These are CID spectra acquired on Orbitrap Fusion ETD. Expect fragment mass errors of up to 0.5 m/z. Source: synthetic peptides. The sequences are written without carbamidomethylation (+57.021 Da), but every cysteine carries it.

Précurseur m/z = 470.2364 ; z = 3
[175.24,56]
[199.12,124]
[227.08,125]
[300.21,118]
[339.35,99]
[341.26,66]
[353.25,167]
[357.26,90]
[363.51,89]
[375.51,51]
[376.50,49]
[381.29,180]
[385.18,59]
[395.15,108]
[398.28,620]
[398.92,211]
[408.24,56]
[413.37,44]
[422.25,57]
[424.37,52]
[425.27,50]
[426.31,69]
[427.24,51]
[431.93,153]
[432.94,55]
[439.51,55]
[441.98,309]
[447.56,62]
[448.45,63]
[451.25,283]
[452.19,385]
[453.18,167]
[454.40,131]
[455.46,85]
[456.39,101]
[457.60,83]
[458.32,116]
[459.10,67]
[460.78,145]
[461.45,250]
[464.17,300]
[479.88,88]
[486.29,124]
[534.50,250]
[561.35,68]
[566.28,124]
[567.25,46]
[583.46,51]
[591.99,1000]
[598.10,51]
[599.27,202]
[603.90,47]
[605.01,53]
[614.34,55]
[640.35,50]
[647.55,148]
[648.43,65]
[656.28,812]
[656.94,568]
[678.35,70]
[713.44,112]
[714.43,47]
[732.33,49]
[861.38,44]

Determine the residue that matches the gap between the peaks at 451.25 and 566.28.
Gap of 115.03 observed, consistent with residue mass 115.03 for aspartate (D).

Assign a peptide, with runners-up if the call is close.
1. PEDRPTFDYLR	high

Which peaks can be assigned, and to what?
y9^2+: 591.99
y10^2+: 656.28
precursor-H2O^3+: 464.17
y3: 451.25
y8^2+: 534.50
y6-H2O^2+: 398.92
b2: 227.08
a2: 199.12
y4: 566.28
y5: 713.44
y9^3+: 395.15
y7^2+: 456.39
y5^2+: 357.26
b8^2+: 479.88
b6-H2O: 678.35
b9^2+: 561.35
b7^2+: 422.25
y1: 175.24
y5 13C: 714.43
y4 13C: 567.25

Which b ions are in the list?
b2, b7, b8 and b9.